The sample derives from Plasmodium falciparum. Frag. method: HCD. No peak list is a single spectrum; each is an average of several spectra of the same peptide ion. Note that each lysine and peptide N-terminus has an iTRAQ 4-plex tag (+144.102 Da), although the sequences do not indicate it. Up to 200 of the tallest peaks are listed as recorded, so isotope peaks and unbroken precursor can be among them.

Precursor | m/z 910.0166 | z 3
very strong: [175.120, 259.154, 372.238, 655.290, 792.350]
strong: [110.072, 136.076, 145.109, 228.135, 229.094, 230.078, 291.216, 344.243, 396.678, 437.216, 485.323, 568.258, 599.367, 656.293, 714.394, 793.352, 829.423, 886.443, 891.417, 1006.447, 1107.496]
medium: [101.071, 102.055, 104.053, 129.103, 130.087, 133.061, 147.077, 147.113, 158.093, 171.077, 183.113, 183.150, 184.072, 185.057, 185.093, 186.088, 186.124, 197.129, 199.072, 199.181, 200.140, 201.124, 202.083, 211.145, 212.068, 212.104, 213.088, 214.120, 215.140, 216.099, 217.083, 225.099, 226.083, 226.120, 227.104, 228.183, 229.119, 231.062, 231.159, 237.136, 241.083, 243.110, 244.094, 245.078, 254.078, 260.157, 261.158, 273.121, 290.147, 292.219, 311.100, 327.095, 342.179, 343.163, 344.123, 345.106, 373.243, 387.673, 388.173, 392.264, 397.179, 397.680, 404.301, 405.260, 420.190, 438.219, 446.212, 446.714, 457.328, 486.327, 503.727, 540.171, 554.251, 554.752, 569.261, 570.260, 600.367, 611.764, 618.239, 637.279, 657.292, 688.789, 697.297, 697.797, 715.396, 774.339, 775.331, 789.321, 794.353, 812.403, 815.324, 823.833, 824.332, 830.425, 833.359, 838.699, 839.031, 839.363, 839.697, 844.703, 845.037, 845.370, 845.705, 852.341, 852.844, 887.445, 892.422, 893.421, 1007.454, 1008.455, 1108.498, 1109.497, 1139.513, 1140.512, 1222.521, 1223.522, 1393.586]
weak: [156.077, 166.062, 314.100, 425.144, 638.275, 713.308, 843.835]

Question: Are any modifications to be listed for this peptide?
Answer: Yes. To be listed: phosphorylation on S8 and phosphorylation on S9.

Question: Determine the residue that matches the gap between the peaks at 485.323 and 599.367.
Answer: The peaks are 114.044 apart, matching asparagine (N) with residue mass 114.043.

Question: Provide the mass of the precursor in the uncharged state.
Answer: By the relation M = (m/z − 1.00728) × 3, M is 2727.028 Da.

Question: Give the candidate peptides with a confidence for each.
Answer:
  NILNDDGS[+79.9663]S[+79.9663]DGNDTDVHSMFDR | confident

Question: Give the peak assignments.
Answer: 104.053 [immonium M], 110.072 [immonium H], 145.109 [cleaved tag], 158.093 [y1-NH3], 175.120 [y1], 199.072 [DT-H2O internal], 200.140 [LN-CO internal], 202.083 [ND-CO internal], 217.083 [DT internal], 225.099 [HS internal], 228.135 [LN internal], 230.078 [ND internal], 231.062 [DD internal], 231.159 [a1], 237.136 [VH internal], 259.154 [b1], 260.157 [b1 isotope], 273.121 [y2-NH3], 290.147 [y2], 343.163 [LND internal], 344.243 [a2], 345.106 [NDD internal], 372.238 [b2], 373.243 [b2 isotope], 387.673 [y6-H2O++], 388.173 [y6-H2O++ isotope], 396.678 [y6++], 397.179 [y6++ isotope], 397.680 [y6++ 2nd isotope], 420.190 [y3-NH3], 437.216 [y3], 438.219 [y3 isotope], 446.212 [y7++], 446.714 [y7++ isotope], 457.328 [a3], 485.323 [b3], 486.327 [b3 isotope], 503.727 [y8++], 554.251 [y9++], 554.752 [y9++ isotope], 568.258 [y4], 569.261 [y4 isotope], 570.260 [y4 2nd isotope], 599.367 [b4], 600.367 [b4 isotope], 611.764 [y10++], 637.279 [y5-H2O], 638.275 [y5-H2O isotope], 655.290 [y5], 656.293 [y5 isotope], 657.292 [y5 2nd isotope], 688.789 [y12-NH3++], 697.297 [y12++], 697.797 [y12++ isotope], 714.394 [b5], 715.396 [b5 isotope], 774.339 [y6-H2O], 775.331 [y6-NH3], 789.321 [y14-H3PO4++], 792.350 [y6], 793.352 [y6 isotope], 794.353 [y6 2nd isotope], 829.423 [b6], 830.425 [b6 isotope], 886.443 [b7], 887.445 [b7 isotope], 891.417 [y7], 892.422 [y7 isotope], 893.421 [y7 2nd isotope], 1006.447 [y8], 1007.454 [y8 isotope], 1008.455 [y8 2nd isotope], 1107.496 [y9], 1108.498 [y9 isotope], 1109.497 [y9 2nd isotope], 1222.521 [y10], 1223.522 [y10 isotope], 1393.586 [y12]

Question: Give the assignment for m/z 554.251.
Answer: At m/z 554.251: y9++, corresponding to the last 9 residues (TDVHSMFDR), charge 2+.